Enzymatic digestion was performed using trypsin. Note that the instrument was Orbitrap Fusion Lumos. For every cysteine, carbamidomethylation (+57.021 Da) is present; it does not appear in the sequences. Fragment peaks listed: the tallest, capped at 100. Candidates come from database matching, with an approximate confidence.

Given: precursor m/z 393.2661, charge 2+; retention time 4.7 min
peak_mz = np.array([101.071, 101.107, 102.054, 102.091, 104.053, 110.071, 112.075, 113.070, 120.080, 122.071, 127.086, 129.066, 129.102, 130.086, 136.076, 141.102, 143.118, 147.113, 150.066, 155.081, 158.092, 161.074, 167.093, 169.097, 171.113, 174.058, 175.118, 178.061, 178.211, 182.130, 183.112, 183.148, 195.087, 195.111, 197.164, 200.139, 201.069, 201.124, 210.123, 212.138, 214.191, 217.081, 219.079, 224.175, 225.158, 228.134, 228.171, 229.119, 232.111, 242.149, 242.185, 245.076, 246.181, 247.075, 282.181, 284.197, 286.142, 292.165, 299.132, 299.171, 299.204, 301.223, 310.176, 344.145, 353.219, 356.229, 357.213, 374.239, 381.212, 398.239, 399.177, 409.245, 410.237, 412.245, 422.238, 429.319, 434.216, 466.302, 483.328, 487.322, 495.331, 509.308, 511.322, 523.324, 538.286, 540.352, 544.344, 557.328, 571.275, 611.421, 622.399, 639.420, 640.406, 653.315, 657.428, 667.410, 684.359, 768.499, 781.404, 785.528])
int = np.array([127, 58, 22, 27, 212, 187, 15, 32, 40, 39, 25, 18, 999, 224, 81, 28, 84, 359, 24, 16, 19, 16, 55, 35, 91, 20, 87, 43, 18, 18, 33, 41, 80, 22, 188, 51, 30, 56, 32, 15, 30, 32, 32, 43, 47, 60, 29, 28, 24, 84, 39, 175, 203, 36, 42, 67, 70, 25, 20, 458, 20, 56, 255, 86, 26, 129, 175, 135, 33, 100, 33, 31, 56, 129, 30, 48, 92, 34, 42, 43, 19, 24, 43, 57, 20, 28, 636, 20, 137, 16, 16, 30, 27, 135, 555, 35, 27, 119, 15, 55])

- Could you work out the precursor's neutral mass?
  By the relation M = (m/z − 1.00728) × 2, M is 784.518 Da.

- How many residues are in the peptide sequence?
  7 residues.

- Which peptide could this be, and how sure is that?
  KLGIQVK
Confidence: 85%
Runners-up: KIGLQVK (confidence 15%)

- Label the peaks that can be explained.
  y1 at 147.113, y2 at 246.181, y3 at 374.239, y4 at 487.322, y5 at 544.344, y6 at 657.428, b2 at 242.185, b3 at 299.204, b5 at 540.352, b6 at 639.420, y1-H2O at 129.102, y1-NH3 at 130.086, y2-H2O at 228.171, y3-H2O at 356.229, y3-NH3 at 357.213, y6-NH3 at 640.406, b2-H2O at 224.175, b2-NH3 at 225.158, b3-NH3 at 282.181, b5-NH3 at 523.324, a1 at 101.107, a2 at 214.191, a6 at 611.421, precursor at 785.528, internal LGI at 284.197, internal GIQ at 299.171, internal GIQV at 398.239, imm(Q) at 101.071

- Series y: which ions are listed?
  y1, y2, y3, y4, y5 and y6.

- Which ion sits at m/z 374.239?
  The signal at m/z 374.239 is annotated y3: the last 3 residues (QVK), charge 1+.

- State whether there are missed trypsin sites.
  The chain stayed uncut after K1, which makes 1.